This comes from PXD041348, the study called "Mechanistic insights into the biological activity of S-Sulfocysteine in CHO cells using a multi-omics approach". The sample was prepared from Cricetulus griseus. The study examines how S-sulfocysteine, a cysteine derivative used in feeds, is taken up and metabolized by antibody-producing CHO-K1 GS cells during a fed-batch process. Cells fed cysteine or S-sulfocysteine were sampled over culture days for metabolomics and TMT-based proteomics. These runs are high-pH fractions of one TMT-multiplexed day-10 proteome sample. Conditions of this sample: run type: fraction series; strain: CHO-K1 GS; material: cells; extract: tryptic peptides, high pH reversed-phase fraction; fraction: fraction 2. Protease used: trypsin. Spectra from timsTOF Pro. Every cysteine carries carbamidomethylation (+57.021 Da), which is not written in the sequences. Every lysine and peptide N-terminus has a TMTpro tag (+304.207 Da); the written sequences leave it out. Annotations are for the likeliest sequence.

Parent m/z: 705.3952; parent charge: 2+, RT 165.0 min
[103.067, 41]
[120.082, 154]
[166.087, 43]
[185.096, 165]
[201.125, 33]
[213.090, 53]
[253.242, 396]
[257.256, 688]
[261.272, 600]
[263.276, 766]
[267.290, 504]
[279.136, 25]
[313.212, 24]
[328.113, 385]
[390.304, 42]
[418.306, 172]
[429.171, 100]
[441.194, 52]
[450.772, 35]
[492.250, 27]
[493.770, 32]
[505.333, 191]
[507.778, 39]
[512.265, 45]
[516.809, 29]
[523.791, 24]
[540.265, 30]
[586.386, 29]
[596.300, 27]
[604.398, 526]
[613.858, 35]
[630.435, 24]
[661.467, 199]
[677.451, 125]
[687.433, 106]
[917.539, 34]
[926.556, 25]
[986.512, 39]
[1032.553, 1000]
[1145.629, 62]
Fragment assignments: 120.082 = F immonium, 166.087 = y1, 328.113 = int(PDD), 390.304 = a1, 418.306 = b1, 505.333 = b2, 540.265 = int(PDDLV), 586.386 = b3-H2O, 604.398 = b3, 687.433 = b4-H2O, 917.539 = b6, 1032.553 = b7, 1145.629 = b8
Candidates, best first:
1. LSVTPDDLVF (0.99)
Chemical formula: C59[13C]7H105N11[15N]2O20
Calculated monoisotopic mass: 1408.7774 Da
Explained intensity: 40%
Backbone bonds with an ion: 7 of 9
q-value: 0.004
Residues the ladder does not order: T4-D6